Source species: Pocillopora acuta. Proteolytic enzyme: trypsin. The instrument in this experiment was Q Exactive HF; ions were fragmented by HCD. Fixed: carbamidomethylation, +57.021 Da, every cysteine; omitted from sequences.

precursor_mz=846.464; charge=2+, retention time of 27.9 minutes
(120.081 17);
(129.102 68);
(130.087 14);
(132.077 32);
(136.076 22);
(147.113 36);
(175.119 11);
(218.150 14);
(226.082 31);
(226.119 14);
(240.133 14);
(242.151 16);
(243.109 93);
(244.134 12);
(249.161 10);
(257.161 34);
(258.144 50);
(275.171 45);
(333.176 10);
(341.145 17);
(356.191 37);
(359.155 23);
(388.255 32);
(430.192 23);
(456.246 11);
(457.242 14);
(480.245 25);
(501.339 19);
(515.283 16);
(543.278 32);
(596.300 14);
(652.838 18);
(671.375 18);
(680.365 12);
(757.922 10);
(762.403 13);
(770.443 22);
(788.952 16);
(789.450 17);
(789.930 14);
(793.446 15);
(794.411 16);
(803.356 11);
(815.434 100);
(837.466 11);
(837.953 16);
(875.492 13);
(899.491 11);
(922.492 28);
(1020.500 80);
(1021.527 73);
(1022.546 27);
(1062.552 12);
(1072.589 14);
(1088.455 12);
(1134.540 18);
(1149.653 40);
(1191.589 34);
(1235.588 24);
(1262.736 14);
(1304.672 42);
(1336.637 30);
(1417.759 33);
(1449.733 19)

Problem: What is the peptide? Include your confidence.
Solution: DKDALKVEYEIIQK
Chance of being right: 99%

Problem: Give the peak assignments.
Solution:
  129.102 y1-H2O
  130.087 y1-NH3
  136.076 Imm-Y
  147.113 y1
  226.119 b2-H2O
  242.151 internal IQ
  257.161 y2-H2O
  258.144 y2-NH3
  275.171 y2
  341.145 b3-H2O
  359.155 b3
  388.255 y3
  430.192 b4
  501.339 y4
  515.283 a5
  543.278 b5
  596.300 b10++
  652.838 b11++
  671.375 b6
  770.443 b7
  788.952 y13++
  789.450 y13++ iso1
  793.446 y6
  837.466 precursor-H2O++
  837.953 precursor-NH3++
  899.491 b8
  922.492 y7
  1062.552 b9
  1149.653 y9
  1191.589 b10
  1262.736 y10
  1304.672 b11
  1417.759 b12
Probably mixed in: NQLTTNPENTVFDAK [z=2] - y2 218.150, b2 243.109, y3 333.176, b3 356.191, b4 457.242, y4 480.245, y6 680.365, y9 1020.500, y10 1134.540, y11 1235.588, y12 1336.637